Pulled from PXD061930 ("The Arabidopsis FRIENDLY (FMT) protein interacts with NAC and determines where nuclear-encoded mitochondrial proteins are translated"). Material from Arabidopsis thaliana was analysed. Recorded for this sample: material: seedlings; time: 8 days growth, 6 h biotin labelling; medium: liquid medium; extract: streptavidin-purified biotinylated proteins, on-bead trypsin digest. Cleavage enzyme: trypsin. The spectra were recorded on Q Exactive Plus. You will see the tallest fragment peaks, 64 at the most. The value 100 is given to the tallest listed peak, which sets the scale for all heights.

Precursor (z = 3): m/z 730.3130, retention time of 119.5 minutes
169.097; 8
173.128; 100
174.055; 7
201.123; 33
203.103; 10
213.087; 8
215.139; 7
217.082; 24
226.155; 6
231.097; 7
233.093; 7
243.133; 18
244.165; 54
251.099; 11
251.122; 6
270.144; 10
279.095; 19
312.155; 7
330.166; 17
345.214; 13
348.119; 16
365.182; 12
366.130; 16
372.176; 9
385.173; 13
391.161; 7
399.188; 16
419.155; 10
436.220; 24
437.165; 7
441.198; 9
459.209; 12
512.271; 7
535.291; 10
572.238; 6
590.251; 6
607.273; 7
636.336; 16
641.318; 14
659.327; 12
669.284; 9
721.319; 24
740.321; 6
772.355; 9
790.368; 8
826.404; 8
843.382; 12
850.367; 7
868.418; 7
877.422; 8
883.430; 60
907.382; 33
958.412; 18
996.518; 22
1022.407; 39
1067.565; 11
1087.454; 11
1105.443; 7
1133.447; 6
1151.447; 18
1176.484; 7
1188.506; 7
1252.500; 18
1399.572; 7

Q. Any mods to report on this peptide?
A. Yes, modified as follows: oxidation on M15.

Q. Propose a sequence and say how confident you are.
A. SLSELEMFTEDGENM[Oxidation]DTPK
Estimated probability: 99%

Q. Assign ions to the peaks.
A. 244.165 = y2 | 345.214 = y3 | 607.273 = y5 | 721.319 = y6 | 850.367 = y7 | 907.382 = y8 | 1022.407 = y9 | 1151.447 = y10 | 1252.500 = y11 | 1399.572 = y12 | 201.123 = b2 | 659.327 = b6 | 790.368 = b7 | 226.155 = y2-H2O | 590.251 = y5-NH3 | 843.382 = y8-CH4SO | 958.412 = y9-CH4SO | 1087.454 = y10-CH4SO | 1133.447 = y10-H2O | 1188.506 = y11-CH4SO | 270.144 = b3-H2O | 399.188 = b4-H2O | 512.271 = b5-H2O | 641.318 = b6-H2O | 772.355 = b7-H2O | 173.128 = a2 | 203.103 = int. TE-CO | 213.087 = int. TE-H2O | 215.139 = int. EL-CO | 217.082 = int. SE | 231.097 = int. TE | 243.133 = int. EL | 312.155 = int. LSE-H2O | 330.166 = int. LSE | 372.176 = int. ELE | 459.209 = int. SELE